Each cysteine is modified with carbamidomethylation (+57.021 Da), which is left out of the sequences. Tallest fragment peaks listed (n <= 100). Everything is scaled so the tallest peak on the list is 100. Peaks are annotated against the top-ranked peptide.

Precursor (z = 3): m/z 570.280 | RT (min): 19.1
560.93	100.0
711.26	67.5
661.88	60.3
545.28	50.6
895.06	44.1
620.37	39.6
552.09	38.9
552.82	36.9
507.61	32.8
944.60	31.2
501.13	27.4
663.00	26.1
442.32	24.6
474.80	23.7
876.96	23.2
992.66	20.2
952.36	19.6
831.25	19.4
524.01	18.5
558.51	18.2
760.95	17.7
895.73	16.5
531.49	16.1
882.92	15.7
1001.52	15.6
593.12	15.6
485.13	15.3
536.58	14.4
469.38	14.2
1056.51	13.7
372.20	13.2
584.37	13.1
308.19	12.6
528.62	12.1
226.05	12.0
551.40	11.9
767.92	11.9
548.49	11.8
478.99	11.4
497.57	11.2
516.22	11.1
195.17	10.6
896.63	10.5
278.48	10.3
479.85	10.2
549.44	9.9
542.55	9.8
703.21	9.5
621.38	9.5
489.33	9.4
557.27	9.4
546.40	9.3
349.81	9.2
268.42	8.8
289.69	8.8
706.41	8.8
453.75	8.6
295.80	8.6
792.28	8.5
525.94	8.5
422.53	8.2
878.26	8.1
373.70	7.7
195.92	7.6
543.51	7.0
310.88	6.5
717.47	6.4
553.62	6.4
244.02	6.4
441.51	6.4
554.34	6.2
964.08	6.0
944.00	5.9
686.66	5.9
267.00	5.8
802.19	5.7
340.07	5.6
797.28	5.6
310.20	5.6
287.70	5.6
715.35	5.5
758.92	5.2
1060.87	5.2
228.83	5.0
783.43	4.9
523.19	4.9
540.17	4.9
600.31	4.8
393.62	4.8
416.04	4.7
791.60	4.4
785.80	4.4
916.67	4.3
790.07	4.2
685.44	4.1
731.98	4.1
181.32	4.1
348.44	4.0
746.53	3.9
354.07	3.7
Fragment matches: 523.19 -> y4, 620.37 -> y5 +P, 1056.51 -> y9, 528.62 -> y9^2, 593.12 -> y10^2 +E, 661.88 -> y11^2 +H, 711.26 -> y12^2 +V, 760.95 -> y13^2 +V, 507.61 -> y13^3, 551.40 -> y14^3 +M, 524.01 -> b5, 952.36 -> b9, 545.28 -> b10^2 +H, 767.92 -> b14^2, 621.38 -> y5 iso1
Rank 1: GMVVHEVAEHPSNFR
Estimated probability: 99%
Competing matches: none close
Modifications: none
Elemental formula: C74H113N23O22S
Monoisotopic mass: 1707.8151 Da
Intensity explained: 27%
Backbone bonds with an ion: 10 of 14
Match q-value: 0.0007
Protein: Carbamoyl phosphate synthase small chain (carA, A0A2T5IN89)
Protein positions: 79-93
Species: Trichococcus patagoniensis

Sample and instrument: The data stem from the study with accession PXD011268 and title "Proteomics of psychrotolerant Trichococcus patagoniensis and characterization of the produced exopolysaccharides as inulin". Derived from Trichococcus patagoniensis. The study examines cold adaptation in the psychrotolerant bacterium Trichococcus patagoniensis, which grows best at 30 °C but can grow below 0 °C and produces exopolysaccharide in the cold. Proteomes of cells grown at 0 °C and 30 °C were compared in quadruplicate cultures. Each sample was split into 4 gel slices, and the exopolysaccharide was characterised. Conditions of this sample: strain: DSM 18806T; material: cells; treatment: growth at 30 °C; extract: French press lysate, in-gel tryptic digest; fraction: gel slice b. Peptides were produced with trypsin as the protease. Instrument: LTQ Orbitrap, CID. Fragment m/z values are accurate only to about 0.5.